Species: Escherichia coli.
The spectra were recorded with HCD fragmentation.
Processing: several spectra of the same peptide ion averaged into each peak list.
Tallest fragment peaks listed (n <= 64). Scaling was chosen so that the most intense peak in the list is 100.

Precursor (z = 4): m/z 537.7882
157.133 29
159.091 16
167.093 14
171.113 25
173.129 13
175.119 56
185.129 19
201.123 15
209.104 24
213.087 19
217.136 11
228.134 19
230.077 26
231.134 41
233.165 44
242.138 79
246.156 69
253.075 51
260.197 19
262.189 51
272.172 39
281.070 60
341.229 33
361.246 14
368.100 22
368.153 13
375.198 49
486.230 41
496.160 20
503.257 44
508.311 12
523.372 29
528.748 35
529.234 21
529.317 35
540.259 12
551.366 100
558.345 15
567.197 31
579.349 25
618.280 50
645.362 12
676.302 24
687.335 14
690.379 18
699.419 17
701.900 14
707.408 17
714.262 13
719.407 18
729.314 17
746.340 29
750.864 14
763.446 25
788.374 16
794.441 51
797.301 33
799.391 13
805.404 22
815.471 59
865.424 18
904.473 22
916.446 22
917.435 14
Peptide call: ALRPLPDKFH(+57.02)GLQDQEAR (0.80) or ALRPLPDK(+57.02)FHGLQDQEAR (0.15)
The peaks do not settle the modification site.
Protein match: Lysine--tRNA ligase (lysS, P0A8N3)
Fragment assignments, taking the likeliest candidate:
157.133 29 a2
159.091 16 ?
167.093 14 ?
171.113 25 ?
173.129 13 ?
175.119 56 y1
185.129 19 b2
201.123 15 ?
209.104 24 ?
213.087 19 ?
217.136 11 ?
228.134 19 ?
230.077 26 ?
231.134 41 ?
233.165 44 ?
242.138 79 ?
246.156 69 y2
253.075 51 ?
260.197 19 ?
262.189 51 ?
272.172 39 ?
281.070 60 ?
341.229 33 b3
361.246 14 ?
368.100 22 ?
368.153 13 ?
375.198 49 y3
486.230 41 y4-NH3
496.160 20 ?
503.257 44 y4
508.311 12 ?
523.372 29 a5
528.748 35 ?
529.234 21 ?
529.317 35 ?
540.259 12 ?
551.366 100 b5
558.345 15 ?
567.197 31 ?
579.349 25 ?
618.280 50 y5
645.362 12 b11++
676.302 24 ?
687.335 14 ?
690.379 18 ?
699.419 17 ?
701.900 14 b12++
707.408 17 ?
714.262 13 ?
719.407 18 ?
729.314 17 y6-NH3
746.340 29 y6
750.864 14 y12++
763.446 25 b7
788.374 16 ?
794.441 51 ?
797.301 33 ?
799.391 13 y13++
805.404 22 ?
815.471 59 ?
865.424 18 ?
904.473 22 ?
916.446 22 y8
917.435 14 y8 iso1